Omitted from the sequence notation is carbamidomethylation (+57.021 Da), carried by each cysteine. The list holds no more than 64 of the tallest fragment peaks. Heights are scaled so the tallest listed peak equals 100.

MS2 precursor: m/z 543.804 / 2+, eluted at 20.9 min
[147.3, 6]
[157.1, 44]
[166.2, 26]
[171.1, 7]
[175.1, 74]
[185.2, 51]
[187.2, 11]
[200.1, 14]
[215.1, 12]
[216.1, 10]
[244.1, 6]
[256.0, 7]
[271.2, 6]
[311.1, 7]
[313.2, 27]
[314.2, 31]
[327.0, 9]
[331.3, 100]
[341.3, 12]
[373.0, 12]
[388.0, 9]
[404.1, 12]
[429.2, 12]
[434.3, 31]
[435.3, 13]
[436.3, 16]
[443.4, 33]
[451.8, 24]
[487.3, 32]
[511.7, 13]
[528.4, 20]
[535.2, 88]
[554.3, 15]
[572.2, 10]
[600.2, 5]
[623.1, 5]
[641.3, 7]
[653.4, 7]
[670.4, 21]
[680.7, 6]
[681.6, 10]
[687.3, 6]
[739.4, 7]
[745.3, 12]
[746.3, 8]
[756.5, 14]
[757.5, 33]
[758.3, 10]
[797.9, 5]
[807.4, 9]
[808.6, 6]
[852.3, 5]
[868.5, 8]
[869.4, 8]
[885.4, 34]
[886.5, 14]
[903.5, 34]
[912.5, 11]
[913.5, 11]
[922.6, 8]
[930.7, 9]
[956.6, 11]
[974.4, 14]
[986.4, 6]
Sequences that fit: {"LAQSQLDRR": 0.99}
Elemental formula: C44H79N17O15
Monoisotopic mass: 1085.5942 Da
Bond coverage: 7 of 8
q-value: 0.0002
Protein's organism: Mycolicibacterium smegmatis
Observed mass: 1085.593 Da
Annotated peaks: y1 at 175.1 | y2 at 331.3 | y6^2 at 388.0 | y7^2 at 451.8 | y8^2 at 487.3 | b2 at 185.2 | b3 at 313.2 | b5 at 528.4 | b6 at 641.3 | b7 at 756.5 | b8 at 912.5 | y2-NH3 at 314.2 | y4-H2O^2 at 271.2 | y5-NH3 at 670.4 | y7-NH3 at 885.4 | b7-NH3 at 739.4 | a2 or y1-H2O at 157.1 | p-H2O^2 at 535.2 | y7-NH3+i at 886.5

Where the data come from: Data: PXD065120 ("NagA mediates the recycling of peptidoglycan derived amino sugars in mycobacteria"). The sample under study is from Mycolicibacterium smegmatis. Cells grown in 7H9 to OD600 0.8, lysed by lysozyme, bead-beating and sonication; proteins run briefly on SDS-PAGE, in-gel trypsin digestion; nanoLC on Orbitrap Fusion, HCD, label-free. Conditions of this sample: material: whole cells; medium: Middlebrook 7H9; time: mid-exponential phase (OD600 0.8); genotype: wild type. The protein sample was treated with trypsin for digestion. The mass spectrometer used for acquisition was Orbitrap Fusion. Expect fragment mass errors of up to 0.5 m/z.